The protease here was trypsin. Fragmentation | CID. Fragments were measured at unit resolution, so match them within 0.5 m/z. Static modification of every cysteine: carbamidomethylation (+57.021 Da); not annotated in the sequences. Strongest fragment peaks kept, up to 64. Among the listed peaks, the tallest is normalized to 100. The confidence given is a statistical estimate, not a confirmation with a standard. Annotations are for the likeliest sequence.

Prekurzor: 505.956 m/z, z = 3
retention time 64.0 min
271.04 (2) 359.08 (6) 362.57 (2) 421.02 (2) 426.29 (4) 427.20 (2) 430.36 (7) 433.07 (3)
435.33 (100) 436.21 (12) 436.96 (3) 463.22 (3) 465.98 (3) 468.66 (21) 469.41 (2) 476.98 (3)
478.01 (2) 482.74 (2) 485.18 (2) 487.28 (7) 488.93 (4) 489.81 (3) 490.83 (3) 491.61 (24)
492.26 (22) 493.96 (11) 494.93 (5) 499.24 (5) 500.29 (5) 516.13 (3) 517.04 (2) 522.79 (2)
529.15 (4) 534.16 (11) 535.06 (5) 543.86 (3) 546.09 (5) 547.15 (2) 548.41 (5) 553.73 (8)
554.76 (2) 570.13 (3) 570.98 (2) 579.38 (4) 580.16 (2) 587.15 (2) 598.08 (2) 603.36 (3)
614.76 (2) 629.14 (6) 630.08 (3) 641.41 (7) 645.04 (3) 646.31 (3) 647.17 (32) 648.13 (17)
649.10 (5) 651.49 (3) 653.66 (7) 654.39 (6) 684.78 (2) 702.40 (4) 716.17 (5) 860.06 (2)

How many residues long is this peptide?
It has 14 residues.

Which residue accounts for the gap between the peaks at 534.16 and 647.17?
The two peaks differ by 113.01; this matches leucine or isoleucine (L/I), residue mass 113.08.

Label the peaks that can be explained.
y3 at 359.08, y8 2+ at 435.33, y9 2+ at 491.61, b9 2+ at 493.96, y5 at 529.15, b5 at 534.16, b5 isotope at 535.06, y10 2+ at 548.41, y12 2+ at 641.41, b6 at 647.17, b6 isotope at 648.13

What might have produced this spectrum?
AYSVLIPDQGIALR
Estimated probability: 99%

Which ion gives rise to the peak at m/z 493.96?
Assignment for m/z 493.96: b9 2+, i.e. the first 9 residues (AYSVLIPDQ), charge 2+.